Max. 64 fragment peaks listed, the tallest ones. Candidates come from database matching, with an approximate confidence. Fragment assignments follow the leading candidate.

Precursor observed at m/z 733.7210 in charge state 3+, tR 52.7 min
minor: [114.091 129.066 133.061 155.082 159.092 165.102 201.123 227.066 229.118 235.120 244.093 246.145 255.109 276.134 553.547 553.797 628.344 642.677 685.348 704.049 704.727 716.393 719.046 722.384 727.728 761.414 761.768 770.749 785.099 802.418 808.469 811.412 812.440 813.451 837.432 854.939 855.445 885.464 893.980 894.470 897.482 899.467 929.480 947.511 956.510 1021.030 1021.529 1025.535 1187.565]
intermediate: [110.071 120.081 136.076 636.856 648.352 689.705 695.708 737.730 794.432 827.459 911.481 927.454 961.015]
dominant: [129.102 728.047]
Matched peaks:
m/z 133.06: y1
m/z 636.86: y11^2
m/z 837.43: y15^2
m/z 893.98: y16^2
m/z 648.35: y17^3
m/z 927.45: b8
m/z 685.35: b12^2
m/z 244.09: y2-18
m/z 813.45: y7-17
m/z 628.34: y11-17^2
m/z 885.46: y16-17^2
m/z 1021.03: y18-17^2
m/z 854.94: b15-17^2
m/z 911.48: b16-17^2
m/z 961.02: b17-17^2
m/z 1025.54: b18-17^2
m/z 114.09: a1
m/z 229.12: a2
m/z 728.05: precursor-17^3
m/z 201.12: internal IS
m/z 855.45: b15-17^2 isotope
m/z 1021.53: y18-17^2 isotope
Putative peptide: (ac)-VDRLANSEANTRRISIVEN
ID confidence: 0.90
Also possible: none in contention
Mods: acetylation on the N-terminus
Elemental formula: C90H155N31O33
Theoretical neutral mass: 2198.1404 Da
Explained intensity: 44%
Backbone bonds with an ion: 6 of 18
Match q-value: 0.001
Protein match: Pleckstrin homology domain-containing family F member 2 (PLEKHF2, Q9H8W4)
Position in protein: 2-20
Measured neutral mass: 2198.141 Da
Order taken from the database: V1-D2, A5-E8, A9-R12, R13-E18

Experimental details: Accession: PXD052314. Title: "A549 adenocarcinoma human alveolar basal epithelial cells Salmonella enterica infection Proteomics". The study covers Escherichia coli and Homo sapiens. Sample conditions: strain: A549; material: cells. Sample preparation did not include digestion with a protease. How were the spectra acquired? On Orbitrap Exploris 480, using HCD.